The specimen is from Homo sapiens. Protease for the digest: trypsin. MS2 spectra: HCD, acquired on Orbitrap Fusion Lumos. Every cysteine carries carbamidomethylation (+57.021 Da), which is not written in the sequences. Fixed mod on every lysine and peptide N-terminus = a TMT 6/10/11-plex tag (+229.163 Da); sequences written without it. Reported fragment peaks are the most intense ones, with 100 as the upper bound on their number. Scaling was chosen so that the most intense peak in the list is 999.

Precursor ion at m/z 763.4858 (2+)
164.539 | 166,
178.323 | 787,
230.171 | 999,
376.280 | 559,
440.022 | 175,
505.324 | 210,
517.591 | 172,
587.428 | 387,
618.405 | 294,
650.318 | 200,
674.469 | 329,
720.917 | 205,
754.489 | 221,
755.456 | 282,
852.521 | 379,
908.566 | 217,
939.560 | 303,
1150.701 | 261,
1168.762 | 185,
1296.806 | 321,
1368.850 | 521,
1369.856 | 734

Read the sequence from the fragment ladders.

Neutral mass 1524.957 Da (precursor m/z 763.4858, 2+).

y series, read from the C-terminus, beginning at water plus a proton (19.018):
y1 376.280: +357.262 = K(+229.16)
y2 505.324: +129.044 = E
y3 618.405: +113.081 = L/I
y4 755.456: +137.051 = H
y5 852.521: +97.065 = P
y6 939.560: +87.039 = S
Last y -> MH+ (whole peptide): 586.40 = K(+229.16) with the terminal +229.16

From a start of one proton (1.007), the b ions read from the N-terminal end:
b1 587.428: +586.421 = K(+229.16) with the terminal +229.16
b2 674.469: +87.041 = S
b4 908.566: +234.097 = a gap that fits A + Y, or F + S, or H + P (order open)
b6 1150.701: +242.135 = a gap that fits E + L/I (order open)
Gap between the last b ion and the whole peptide (MH+, less water): 357.25 = K(+229.16)

It matches KSPHLEK, which is 1524.960 Da by calculation. Telling L from I takes more than these masses.

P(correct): 99%
Peak labels: 230.171 (tag ion) | 376.280 (y(1)) | 587.428 (b(1)) | 852.521 (y(5)) | 674.469 (b(2)) | 939.560 (y(6)) | 618.405 (y(3)) | 755.456 (y(4)) | 1150.701 (b(6)) | 754.489 (precursor-H2O²⁺) | 908.566 (b(4)) | 505.324 (y(2))